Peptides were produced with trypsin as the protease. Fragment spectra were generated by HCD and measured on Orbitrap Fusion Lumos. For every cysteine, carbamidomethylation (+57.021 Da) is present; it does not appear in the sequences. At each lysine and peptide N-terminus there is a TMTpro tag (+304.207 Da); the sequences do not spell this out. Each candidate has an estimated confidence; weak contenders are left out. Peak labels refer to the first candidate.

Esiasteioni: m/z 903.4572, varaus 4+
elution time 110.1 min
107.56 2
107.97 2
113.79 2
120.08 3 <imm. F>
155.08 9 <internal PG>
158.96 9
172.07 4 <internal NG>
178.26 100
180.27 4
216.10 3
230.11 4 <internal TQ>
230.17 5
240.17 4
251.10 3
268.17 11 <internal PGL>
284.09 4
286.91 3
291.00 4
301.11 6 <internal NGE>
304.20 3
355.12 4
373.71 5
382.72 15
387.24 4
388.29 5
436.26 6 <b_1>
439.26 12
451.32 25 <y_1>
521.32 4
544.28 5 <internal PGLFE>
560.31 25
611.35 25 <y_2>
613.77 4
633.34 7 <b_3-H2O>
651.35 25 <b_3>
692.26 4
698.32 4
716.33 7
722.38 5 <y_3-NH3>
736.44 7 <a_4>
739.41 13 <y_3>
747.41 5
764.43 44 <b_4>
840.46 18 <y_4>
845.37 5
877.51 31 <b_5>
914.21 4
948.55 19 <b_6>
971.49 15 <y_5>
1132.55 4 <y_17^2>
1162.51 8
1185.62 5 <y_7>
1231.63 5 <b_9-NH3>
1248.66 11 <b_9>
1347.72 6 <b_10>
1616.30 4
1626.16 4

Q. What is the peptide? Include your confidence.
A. MNTLLANGEVPGLFEGDEYATLMTQCK
How sure: 99%

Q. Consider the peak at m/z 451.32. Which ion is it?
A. The signal at m/z 451.32 is annotated y_1: the last residue (K), charge 1+.

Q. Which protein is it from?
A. Cytoplasmic dynein 1 heavy chain 1 (Dync1h1, Q9JHU4), residues 3006 to 3032.